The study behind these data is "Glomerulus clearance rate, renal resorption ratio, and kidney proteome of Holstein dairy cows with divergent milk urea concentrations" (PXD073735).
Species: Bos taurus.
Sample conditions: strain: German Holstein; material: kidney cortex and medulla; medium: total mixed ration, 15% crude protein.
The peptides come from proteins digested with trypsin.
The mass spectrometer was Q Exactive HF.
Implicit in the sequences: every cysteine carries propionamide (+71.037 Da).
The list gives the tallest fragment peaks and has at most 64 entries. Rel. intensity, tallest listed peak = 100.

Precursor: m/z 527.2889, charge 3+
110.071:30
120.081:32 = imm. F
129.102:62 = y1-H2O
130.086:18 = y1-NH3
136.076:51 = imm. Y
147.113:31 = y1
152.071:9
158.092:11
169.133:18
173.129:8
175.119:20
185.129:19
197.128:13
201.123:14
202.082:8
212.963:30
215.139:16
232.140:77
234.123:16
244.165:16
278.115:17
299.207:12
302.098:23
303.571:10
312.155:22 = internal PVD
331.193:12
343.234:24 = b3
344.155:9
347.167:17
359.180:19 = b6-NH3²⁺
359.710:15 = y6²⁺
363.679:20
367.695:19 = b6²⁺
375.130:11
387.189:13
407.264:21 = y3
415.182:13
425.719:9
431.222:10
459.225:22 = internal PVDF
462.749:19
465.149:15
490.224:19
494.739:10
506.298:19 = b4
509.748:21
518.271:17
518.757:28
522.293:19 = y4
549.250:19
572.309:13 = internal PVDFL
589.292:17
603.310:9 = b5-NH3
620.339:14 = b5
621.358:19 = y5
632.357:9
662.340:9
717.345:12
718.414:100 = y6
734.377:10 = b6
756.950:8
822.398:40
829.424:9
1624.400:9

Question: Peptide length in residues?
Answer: 13 residues in total.

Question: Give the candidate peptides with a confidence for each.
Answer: KTLYNNQPVDFLK
Match probability: 0.99
Other possibilities: none found

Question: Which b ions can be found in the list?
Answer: b3, b4, b5 and b6.

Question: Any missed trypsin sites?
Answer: n = 1; after K1.

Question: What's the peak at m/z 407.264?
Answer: At m/z 407.264: y3, corresponding to the last 3 residues (FLK), charge 1+.